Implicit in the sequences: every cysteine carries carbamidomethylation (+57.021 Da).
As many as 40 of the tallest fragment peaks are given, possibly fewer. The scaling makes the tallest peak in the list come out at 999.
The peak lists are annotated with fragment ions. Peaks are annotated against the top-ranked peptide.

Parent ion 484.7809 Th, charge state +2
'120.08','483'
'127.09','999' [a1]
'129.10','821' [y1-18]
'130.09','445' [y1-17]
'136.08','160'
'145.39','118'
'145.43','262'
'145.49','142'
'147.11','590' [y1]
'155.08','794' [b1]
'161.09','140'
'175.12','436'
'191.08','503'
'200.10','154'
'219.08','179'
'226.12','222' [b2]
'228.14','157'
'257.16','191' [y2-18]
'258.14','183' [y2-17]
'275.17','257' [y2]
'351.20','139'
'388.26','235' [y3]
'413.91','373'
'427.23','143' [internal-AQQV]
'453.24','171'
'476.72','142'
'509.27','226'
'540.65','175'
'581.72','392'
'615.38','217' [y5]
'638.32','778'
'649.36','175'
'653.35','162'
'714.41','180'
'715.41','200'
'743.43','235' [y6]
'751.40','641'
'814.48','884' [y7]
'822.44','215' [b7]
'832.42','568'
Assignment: (+26)-QAQQVIQK (good, 90%)
Monoisotopic mass: 967.5451 Da; Precursor error: +2.2 ppm; Backbone bonds with an ion: 6 of 7; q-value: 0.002; Protein: Regulatory-associated protein of mTOR (RPTOR, Q8N122); Species: Homo sapiens; Order taken from the database: Q4-V5

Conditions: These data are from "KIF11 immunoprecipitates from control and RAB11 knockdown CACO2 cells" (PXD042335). The material is from Homo sapiens. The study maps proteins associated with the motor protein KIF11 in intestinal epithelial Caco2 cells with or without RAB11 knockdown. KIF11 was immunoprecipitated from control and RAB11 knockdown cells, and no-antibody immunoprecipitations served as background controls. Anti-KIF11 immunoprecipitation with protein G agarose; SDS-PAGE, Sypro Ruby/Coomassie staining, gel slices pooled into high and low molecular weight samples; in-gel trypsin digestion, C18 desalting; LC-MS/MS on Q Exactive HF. Sample conditions: strain: Caco2; material: cell lysate immunoprecipitate; genotype: RAB11 knockdown; treatment: anti-KIF11 immunoprecipitation. The protease used was trypsin. The mass spectrometer used was Q Exactive HF, with HCD as the fragmentation method.